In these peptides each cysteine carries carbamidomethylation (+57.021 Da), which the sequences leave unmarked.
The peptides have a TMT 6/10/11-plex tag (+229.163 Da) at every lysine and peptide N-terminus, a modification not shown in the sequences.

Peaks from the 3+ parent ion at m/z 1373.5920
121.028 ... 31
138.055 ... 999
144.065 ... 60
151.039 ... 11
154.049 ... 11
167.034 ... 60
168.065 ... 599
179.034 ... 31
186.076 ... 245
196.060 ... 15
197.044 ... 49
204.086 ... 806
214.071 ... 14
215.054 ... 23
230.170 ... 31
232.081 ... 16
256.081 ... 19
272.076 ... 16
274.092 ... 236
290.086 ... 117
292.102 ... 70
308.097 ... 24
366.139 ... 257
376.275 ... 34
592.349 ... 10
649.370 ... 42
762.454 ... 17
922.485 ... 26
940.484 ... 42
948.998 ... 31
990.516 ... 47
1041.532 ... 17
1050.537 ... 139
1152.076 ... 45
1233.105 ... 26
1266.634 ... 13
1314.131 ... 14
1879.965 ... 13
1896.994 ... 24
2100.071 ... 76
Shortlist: {"N(+2220.77)SSLCALCIGSEK as its M+1 isotope": "highly likely, 90%"}
Modified residues: an N-glycan of composition HexNAc4Hex5NeuAc1NeuGc1 on N1
Molecular formula: C157[13C]8H275N25[15N]2O88S2
Monoisotopic mass: 4116.7524 Da
Explained intensity: 90%
Cleavages seen: 6 of 12
From protein: Serotransferrin (TF, Q29443)
Protein's organism: Bos taurus
Precursor neutral mass: 4117.754 Da (M+1 peak)
Order not shown by the fragments: N1-L4, C5-L7, S11-E12
Ion assignments:
121.028 ... 31 none
138.055 ... 999 HexNAc fragment oxonium
144.065 ... 60 HexNAc fragment oxonium
151.039 ... 11 none
154.049 ... 11 none
167.034 ... 60 none
168.065 ... 599 HexNAc-2H2O oxonium
179.034 ... 31 none
186.076 ... 245 HexNAc-H2O oxonium
196.060 ... 15 none
197.044 ... 49 none
204.086 ... 806 HexNAc oxonium
214.071 ... 14 none
215.054 ... 23 none
230.170 ... 31 tag ion
232.081 ... 16 none
256.081 ... 19 none
272.076 ... 16 none
274.092 ... 236 NeuAc-H2O oxonium
290.086 ... 117 NeuGc-H2O oxonium
292.102 ... 70 NeuAc oxonium
308.097 ... 24 NeuGc oxonium
366.139 ... 257 HexHexNAc oxonium
376.275 ... 34 y1
592.349 ... 10 y3
649.370 ... 42 y4
762.454 ... 17 y5
922.485 ... 26 y6
940.484 ... 42 none
948.998 ... 31 Y0²⁺
990.516 ... 47 none
1041.532 ... 17 none
1050.537 ... 139 Y1²⁺
1152.076 ... 45 Y2²⁺
1233.105 ... 26 Y3²⁺
1266.634 ... 13 y9
1314.131 ... 14 Y4²⁺
1879.965 ... 13 none
1896.994 ... 24 Y0
2100.071 ... 76 Y1

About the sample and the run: Source organism: Mus musculus. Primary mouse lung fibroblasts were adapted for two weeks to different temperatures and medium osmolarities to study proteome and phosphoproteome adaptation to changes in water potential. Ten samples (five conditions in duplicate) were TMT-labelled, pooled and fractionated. Sample details: material: primary lung fibroblasts; tmt channels: control, hypoosmotic, hyperosmotic, low temperature, high temperature (duplicates) mixed in one run. Cleavage enzyme: trypsin. Setup: Q Exactive, HCD.